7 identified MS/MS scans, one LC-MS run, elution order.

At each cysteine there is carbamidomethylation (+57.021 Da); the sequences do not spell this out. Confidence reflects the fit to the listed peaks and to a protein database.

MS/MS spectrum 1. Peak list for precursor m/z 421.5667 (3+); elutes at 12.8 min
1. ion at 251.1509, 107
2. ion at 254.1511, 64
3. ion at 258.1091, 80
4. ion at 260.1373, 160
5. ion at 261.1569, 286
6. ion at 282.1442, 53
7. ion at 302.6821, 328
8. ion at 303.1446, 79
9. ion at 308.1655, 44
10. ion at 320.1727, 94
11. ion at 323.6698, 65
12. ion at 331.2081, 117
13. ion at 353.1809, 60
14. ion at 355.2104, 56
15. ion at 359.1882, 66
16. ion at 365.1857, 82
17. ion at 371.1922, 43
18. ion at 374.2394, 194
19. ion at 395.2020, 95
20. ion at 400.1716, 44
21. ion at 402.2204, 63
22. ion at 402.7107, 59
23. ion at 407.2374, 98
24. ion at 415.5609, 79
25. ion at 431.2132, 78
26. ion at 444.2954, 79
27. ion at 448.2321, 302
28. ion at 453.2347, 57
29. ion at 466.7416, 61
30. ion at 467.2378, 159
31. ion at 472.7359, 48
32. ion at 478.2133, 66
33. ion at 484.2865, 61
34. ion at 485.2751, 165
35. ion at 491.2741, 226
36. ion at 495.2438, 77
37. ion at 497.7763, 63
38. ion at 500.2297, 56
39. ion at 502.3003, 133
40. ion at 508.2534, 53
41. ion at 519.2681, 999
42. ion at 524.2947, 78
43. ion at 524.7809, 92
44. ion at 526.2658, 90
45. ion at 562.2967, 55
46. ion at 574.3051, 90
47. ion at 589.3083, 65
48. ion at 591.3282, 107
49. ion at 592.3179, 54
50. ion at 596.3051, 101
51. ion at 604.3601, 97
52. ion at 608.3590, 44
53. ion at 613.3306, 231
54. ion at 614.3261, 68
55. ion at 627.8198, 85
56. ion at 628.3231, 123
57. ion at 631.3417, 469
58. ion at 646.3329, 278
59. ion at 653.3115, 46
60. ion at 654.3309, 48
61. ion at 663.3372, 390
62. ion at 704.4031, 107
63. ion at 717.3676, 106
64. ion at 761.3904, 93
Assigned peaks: 261.1569 (y2); 374.2394 (y3); 502.3003 (y4); 631.3417 (y5); 320.1727 (b2); 448.2321 (b3); 519.2681 (b4); 260.1373 (b4(2+)); 761.3904 (b6); 484.2865 (y4-H2O); 485.2751 (y4-NH3); 613.3306 (y5-H2O); 303.1446 (b2-NH3); 308.1655 (b5-NH3(2+)); 491.2741 (a4); 415.5609 (p-H2O(3+)); 258.1091 (internal EQ); 353.1809 (internal IEQ-H2O); 371.1922 (internal IEQ)
Candidate: YRQAIEQLNK (0.99)
Precursor mass error: +0.3 ppm
Share of listed intensity explained: 47%
Organism: Myxococcus xanthus

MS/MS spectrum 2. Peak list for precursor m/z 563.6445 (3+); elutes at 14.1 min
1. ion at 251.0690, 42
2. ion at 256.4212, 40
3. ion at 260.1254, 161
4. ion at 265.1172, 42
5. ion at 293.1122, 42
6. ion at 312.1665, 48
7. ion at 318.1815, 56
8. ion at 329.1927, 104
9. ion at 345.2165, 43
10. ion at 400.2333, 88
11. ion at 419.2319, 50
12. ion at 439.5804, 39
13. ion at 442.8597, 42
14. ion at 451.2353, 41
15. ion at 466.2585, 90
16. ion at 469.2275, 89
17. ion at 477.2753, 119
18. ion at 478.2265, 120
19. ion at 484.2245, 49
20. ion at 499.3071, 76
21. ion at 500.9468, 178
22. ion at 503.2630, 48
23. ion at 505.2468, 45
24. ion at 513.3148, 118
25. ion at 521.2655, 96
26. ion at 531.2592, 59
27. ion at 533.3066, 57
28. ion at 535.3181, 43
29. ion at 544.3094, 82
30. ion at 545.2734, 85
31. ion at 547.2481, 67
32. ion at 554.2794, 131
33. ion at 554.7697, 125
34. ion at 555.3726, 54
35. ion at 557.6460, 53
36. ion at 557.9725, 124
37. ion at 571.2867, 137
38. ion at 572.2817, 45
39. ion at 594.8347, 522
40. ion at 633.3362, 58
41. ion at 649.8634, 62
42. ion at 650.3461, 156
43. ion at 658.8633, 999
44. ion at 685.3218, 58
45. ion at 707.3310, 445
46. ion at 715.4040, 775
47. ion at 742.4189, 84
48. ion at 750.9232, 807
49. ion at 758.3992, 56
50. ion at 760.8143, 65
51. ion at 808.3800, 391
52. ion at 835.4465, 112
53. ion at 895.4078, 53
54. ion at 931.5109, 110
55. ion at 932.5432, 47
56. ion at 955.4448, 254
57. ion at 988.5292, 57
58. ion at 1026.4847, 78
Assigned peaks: 329.1927 (y3); 400.2333 (y4); 513.3148 (y5); 931.5109 (y9); 466.2585 (y9(2+)); 544.3094 (y10(2+)); 594.8347 (y11(2+)); 658.8633 (y12(2+)); 715.4040 (y13(2+)); 477.2753 (y13(3+)); 750.9232 (y14(2+)); 260.1254 (b3); 312.1665 (y3-NH3); 649.8634 (y12-H2O(2+)); 650.3461 (y12-NH3(2+)); 419.2319 (b8-H2O(2+)); 557.6460 (p-H2O(3+)); 557.9725 (p-NH3(3+))
Candidate: STALQTRPPSHLAPGR (0.99)
Precursor mass error: -0.1 ppm
Share of listed intensity explained: 55%
Organism: Myxococcus xanthus

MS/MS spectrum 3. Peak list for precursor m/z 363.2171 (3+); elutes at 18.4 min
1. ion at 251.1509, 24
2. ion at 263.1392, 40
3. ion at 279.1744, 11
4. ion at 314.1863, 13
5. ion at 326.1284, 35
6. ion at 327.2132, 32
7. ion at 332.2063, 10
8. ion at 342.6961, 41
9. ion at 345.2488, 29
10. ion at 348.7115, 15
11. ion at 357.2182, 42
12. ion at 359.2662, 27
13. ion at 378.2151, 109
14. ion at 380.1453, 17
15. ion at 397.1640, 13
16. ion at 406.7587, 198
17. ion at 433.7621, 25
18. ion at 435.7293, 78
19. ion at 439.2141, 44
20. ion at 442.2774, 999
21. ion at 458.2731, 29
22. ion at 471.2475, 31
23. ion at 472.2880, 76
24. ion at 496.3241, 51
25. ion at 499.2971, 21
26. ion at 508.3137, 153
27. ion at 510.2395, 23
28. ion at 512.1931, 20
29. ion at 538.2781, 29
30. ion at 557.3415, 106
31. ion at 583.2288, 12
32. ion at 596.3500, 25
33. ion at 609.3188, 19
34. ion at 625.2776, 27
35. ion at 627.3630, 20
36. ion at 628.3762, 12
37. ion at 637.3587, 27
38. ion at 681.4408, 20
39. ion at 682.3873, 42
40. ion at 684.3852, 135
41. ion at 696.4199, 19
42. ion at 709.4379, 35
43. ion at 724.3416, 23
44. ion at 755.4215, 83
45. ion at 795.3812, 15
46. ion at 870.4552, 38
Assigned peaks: 557.3415 (y5); 279.1744 (y5(2+)); 406.7587 (y7(2+)); 442.2774 (y8(2+)); 696.4199 (y6-NH3); 348.7115 (y6-NH3(2+)); 433.7621 (y8-NH3(2+)); 327.2132 (internal AVR)
Candidate: GFAVRPTALR (0.90)
Precursor mass error: -0.3 ppm
Share of listed intensity explained: 49%
Organism: Myxococcus xanthus
Likely also present: FADAGMHLVK, 3+, precursor 363.52. Ions: 359.2662 (y3); 496.3241 (y4); 627.3630 (y5); 684.3852 (y6); 755.4215 (y7); 870.4552 (y8)

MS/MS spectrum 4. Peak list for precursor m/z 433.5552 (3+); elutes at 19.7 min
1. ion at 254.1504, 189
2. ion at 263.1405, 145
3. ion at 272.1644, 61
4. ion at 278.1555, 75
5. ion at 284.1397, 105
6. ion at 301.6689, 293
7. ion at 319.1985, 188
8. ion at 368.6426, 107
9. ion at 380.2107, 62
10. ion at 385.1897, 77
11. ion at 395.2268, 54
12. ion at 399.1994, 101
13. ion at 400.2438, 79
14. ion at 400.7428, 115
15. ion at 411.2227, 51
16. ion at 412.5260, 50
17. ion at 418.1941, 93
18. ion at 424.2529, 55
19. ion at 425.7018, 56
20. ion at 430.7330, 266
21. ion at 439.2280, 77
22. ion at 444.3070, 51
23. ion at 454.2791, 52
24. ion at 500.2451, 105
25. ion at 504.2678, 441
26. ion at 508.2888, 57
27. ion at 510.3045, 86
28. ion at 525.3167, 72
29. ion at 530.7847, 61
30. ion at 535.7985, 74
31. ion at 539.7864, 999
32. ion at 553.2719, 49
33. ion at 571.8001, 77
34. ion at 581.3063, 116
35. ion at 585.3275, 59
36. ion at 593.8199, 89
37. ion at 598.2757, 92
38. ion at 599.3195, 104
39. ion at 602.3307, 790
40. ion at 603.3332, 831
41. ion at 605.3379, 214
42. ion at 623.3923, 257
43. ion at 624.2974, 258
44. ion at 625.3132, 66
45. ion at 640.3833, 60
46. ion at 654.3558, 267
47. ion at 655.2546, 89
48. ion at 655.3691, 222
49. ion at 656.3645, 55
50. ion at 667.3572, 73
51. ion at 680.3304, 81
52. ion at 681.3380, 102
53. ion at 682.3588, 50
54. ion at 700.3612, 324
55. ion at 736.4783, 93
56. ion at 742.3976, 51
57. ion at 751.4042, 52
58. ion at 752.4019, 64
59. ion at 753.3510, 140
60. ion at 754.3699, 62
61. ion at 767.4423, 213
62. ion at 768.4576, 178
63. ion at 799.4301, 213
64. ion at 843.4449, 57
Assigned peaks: 444.3070 (y3); 380.2107 (y6(2+)); 430.7330 (y7(2+)); 504.2678 (y8(2+)); 539.7864 (y9(2+)); 530.7847 (y9-H2O(2+))
Candidate: GYAFTAEDLRR (0.99)
Precursor mass error: +1.7 ppm
Share of listed intensity explained: 19%
Organism: Myxococcus xanthus
Likely also present: GGIGTIVTVTHDK, 3+, precursor 433.24. Ions: 399.1994 (y3); 500.2451 (y4); 599.3195 (y5); 700.3612 (y6); 799.4301 (y7)

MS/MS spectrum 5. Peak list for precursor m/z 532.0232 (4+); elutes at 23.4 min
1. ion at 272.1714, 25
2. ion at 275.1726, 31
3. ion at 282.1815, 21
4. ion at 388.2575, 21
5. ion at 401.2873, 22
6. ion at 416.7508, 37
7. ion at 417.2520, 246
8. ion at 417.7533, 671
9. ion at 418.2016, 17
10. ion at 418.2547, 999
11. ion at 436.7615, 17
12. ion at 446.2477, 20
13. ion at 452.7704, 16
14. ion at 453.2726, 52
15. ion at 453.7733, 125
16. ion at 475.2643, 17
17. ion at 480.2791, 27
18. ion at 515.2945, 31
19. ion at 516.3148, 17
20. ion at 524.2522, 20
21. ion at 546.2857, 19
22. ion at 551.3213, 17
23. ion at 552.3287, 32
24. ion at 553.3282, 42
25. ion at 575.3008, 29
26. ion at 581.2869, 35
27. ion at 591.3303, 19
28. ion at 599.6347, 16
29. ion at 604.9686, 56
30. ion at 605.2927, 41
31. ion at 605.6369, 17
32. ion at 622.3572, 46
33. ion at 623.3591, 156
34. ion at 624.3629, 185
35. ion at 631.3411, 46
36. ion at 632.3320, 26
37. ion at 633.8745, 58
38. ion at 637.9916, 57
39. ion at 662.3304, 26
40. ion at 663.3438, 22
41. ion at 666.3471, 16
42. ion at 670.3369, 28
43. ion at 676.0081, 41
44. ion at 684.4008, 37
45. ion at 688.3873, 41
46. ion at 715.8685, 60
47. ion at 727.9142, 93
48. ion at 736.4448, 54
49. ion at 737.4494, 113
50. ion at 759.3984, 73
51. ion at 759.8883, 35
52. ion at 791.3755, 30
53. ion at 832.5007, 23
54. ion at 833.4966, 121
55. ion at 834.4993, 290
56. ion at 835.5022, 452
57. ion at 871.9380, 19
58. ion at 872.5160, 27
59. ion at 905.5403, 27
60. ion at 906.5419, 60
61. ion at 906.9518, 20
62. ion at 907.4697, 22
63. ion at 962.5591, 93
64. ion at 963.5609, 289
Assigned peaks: 401.2873 (y3); 516.3148 (y4); 631.3411 (y5); 872.5160 (y7); 436.7615 (y7(2+)); 480.2791 (y8(2+)); 715.8685 (y12(2+)); 581.2869 (y15(3+)); 906.9518 (y16(2+)); 604.9686 (y16(3+)); 637.9916 (y17(3+)); 676.0081 (y18(3+))
Candidate: VNVASHSPQMDSLKDDLLR (0.85); or VNVASHSPQM[Oxidation]DALKDDLLR (0.05)
Precursor mass error: +0.2 ppm
Share of listed intensity explained: 8%
Organism: Myxococcus xanthus

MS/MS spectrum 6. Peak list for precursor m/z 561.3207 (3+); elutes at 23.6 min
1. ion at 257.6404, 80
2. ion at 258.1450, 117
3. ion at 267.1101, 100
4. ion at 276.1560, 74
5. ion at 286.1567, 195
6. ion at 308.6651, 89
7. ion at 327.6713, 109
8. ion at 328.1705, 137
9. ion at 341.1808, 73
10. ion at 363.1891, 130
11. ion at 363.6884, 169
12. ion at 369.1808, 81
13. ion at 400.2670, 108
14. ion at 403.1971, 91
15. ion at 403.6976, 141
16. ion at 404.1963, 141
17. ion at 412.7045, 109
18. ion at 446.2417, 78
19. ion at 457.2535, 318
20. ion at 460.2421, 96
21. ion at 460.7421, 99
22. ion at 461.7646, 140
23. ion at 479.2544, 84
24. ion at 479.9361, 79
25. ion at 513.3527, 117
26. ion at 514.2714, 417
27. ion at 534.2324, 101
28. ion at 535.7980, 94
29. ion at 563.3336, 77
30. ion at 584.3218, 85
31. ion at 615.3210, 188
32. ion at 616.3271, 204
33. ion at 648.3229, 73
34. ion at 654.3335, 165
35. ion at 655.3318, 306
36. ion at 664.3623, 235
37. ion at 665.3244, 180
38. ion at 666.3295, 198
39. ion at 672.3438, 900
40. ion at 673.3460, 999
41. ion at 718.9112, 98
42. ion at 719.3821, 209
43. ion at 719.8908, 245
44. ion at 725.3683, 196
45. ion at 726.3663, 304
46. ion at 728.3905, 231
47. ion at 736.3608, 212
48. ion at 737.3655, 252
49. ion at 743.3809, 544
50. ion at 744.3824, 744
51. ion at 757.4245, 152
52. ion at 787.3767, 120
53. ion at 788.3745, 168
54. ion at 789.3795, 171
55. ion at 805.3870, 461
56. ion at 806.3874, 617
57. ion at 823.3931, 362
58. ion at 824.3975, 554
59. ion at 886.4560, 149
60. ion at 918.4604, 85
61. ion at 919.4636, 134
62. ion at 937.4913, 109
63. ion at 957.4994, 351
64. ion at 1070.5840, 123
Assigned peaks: 400.2670 (y3); 513.3527 (y4); 757.4245 (y6); 886.4560 (y7); 957.4994 (y8); 479.2544 (y8(2+)); 1070.5840 (y9); 535.7980 (y9(2+)); 664.3623 (y12(2+)); 728.3905 (y13(2+)); 719.3821 (y13-H2O(2+)); 719.8908 (y13-NH3(2+))
Candidate: LLQSGLIAEEDLPRK (0.99)
Precursor mass error: -0.5 ppm
Share of listed intensity explained: 15%
Organism: Myxococcus xanthus
Likely also present: EHGLDLASIAGTGPQGR, 3+, precursor 560.29. Ions: 267.1101 (b2); 457.2535 (y4); 514.2714 (y5); 615.3210 (y6); 665.3244 (b6); 672.3438 (y7); 736.3608 (b7); 743.3809 (y8); 823.3931 (b8)

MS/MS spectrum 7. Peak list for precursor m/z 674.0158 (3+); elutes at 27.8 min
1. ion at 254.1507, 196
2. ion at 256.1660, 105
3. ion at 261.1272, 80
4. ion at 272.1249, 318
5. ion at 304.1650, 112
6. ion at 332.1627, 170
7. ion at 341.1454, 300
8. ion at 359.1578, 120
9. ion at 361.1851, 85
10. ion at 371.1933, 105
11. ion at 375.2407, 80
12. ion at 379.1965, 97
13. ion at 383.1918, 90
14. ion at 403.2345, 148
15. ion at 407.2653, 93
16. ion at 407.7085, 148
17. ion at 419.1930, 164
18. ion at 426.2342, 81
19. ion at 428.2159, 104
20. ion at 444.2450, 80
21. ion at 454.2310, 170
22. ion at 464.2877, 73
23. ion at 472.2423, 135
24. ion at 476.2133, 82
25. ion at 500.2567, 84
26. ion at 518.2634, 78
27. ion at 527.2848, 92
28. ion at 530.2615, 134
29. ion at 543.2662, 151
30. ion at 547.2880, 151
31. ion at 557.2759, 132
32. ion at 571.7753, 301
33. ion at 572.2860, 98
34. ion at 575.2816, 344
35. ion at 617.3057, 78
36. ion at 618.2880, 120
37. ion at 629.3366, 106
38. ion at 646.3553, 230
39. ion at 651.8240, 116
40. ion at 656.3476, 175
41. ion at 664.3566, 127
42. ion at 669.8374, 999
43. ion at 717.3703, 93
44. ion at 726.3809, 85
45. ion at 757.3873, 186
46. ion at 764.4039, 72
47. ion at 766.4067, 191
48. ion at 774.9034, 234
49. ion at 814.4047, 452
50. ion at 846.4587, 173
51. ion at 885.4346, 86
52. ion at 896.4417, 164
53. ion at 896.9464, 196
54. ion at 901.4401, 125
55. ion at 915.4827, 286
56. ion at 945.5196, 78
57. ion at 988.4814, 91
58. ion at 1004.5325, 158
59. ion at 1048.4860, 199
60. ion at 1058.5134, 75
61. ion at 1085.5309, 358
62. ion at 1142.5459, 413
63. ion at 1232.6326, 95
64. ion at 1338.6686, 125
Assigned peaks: 304.1650 (y2); 361.1851 (y3); 618.2880 (y5); 814.4047 (y7); 407.7085 (y7(2+)); 901.4401 (y8); 988.4814 (y9); 1085.5309 (y10); 543.2662 (y10(2+)); 1142.5459 (y11); 571.7753 (y11(2+)); 1338.6686 (y13); 669.8374 (y13(2+)); 726.3809 (y14(2+)); 774.9034 (y15(2+)); 272.1249 (b3); 359.1578 (b4); 472.2423 (b5); 717.3703 (y14-H2O(2+)); 341.1454 (b4-H2O); 454.2310 (b5-H2O); 444.2450 (a5); 254.1507 (internal PVG); 371.1933 (internal SSPV); 407.2653 (internal PLPV); 464.2877 (internal PLPVG)
Candidate: AEASIPLPVGPSSPVQEGER (0.99)
Precursor mass error: -0.8 ppm
Share of listed intensity explained: 52%
Organism: Myxococcus xanthus

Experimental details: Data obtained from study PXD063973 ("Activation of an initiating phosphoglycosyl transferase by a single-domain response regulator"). The specimen is from Myxococcus xanthus DK 1622. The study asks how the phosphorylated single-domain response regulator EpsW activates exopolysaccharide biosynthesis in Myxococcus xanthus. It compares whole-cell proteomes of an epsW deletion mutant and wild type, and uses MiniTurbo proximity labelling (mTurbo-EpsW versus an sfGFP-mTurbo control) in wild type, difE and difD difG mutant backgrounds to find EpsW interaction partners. Sample details: strain: DK1622 background; material: cells. The peptides result from digestion with trypsin. Peptides were fragmented with HCD and the spectra were recorded on Orbitrap Exploris 480.